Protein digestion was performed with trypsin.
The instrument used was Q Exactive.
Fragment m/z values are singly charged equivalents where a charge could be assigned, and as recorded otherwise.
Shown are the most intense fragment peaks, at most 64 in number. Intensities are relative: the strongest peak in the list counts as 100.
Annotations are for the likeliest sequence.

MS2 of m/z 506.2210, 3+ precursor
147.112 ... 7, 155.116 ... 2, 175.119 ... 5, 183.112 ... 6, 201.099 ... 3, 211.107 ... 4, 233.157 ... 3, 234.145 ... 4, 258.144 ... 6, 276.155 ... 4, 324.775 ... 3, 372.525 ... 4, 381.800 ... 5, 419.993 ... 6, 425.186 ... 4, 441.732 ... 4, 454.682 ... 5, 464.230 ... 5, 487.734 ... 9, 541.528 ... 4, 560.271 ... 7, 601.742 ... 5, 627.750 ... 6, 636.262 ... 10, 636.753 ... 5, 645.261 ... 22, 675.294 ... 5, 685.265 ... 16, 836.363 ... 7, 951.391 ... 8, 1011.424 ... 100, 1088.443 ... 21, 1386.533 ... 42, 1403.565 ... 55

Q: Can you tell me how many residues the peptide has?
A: Residues: 14.

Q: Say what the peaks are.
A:
147.112: y1 +K
276.155: y2 +E
464.230: y4 +TS
836.363: y8
951.391: y9 +D
1088.443: y10 +H
601.742: y11(2+) +N
645.261: y12(2+) +S
1403.565: y13 +N
258.144: y2-H2O
636.262: y12-H2O(2+)
636.753: y12-NH3(2+)
1386.533: y13-NH3
211.107: b2-NH3

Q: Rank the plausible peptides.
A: LNSNHDGADETSEK
How sure: almost certain
Not ruled out: none close

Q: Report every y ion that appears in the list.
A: y1, y2, y4, y8, y9, y10, y11, y12 and y13.